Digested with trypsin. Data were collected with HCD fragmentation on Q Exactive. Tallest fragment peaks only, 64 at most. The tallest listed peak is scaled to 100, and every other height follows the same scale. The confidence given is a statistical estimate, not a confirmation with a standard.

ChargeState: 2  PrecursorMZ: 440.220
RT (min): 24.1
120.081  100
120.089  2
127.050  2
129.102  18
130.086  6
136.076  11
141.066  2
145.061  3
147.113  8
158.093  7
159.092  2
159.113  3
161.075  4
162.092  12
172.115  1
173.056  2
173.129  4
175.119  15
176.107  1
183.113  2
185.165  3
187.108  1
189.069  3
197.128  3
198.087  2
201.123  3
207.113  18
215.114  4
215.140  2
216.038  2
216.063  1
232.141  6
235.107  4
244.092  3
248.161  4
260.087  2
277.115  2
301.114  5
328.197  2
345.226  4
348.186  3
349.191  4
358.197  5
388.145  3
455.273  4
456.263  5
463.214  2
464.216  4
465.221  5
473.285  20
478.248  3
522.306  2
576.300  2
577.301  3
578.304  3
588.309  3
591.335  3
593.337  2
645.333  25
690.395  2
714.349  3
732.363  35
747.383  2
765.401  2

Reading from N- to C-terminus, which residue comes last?
Arginine, R.

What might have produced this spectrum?
1. FSGDQLGR 0.99

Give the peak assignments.
  175.119 y1
  232.141 y2
  345.226 y3
  473.285 y4
  588.309 y5
  645.333 y6
  732.363 y7
  235.107 b2
  158.093 y1-17
  215.114 y2-17
  328.197 y3-17
  455.273 y4-18
  456.263 y4-17
  714.349 y7-18
  207.113 a2
  127.050 int SG-18
  145.061 int SG
  173.056 int GD
  244.092 int DQ
  260.087 int SGD
  301.114 int GDQ
  388.145 int SGDQ
  120.081 immonium F

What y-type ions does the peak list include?
y1, y2, y3, y4, y5, y6 and y7.

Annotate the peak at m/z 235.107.
That's b2 at m/z 235.107, in other words the first 2 residues (FS), charge 1+.

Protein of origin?
Apoptosis facilitator Bcl-2-like protein 14 (Bcl2l14, Q9CPT0), residues 219 to 226.